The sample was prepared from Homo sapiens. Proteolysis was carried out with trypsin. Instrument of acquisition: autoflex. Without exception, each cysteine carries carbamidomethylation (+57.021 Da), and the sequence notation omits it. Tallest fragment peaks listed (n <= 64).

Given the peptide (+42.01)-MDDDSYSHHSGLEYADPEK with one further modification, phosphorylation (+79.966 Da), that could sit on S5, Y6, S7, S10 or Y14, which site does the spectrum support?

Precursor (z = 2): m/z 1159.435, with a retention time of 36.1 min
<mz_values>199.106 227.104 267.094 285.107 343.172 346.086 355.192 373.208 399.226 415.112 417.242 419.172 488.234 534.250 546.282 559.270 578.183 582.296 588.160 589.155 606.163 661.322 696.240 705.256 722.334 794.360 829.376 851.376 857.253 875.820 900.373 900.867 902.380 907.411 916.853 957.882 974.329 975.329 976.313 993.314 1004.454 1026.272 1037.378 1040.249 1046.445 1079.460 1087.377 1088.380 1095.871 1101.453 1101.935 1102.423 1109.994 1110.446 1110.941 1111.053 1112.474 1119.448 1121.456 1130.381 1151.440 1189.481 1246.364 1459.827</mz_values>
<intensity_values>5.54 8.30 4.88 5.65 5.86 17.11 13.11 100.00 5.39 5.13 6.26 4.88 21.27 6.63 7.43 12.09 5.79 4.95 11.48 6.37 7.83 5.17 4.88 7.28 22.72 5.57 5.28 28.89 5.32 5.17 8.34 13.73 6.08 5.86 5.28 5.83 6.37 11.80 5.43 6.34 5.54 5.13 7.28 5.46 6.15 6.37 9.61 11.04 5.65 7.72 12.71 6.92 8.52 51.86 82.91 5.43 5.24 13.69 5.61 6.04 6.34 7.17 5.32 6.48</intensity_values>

Compatible with b8 at 993.314 and b9 at 1130.381: S10. Not compatible: S7. Putting the modification on S10 matches b8 at 993.314 and b9 at 1130.381; putting it on Y6 does not. Localization to S10 is in line with y6 at 722.334 and y7 at 851.376; localization to Y14 is not. Answer: S10 ((+42.01)-MDDDSYSHHS(+79.97)GLEYADPEK).

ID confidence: 95%
Annotation: 373.208 is y3, 488.234 is y4, 559.270 is y5, 722.334 is y6, 851.376 is y7, 900.373 is y15++, 957.882 is y16++, 606.163 is b5, 993.314 is b8, 1130.381 is b9, 355.192 is y3-H2O, 1004.454 is y9-NH3, 588.160 is b5-H2O, 1037.378 is b18-H3PO4++, 1110.446 is prec-H3PO4++, 199.106 is internal PE-CO, 227.104 is internal PE, 346.086 is internal DDD, 900.867 is y15++ M+1, 1110.941 is prec-H3PO4++ M+1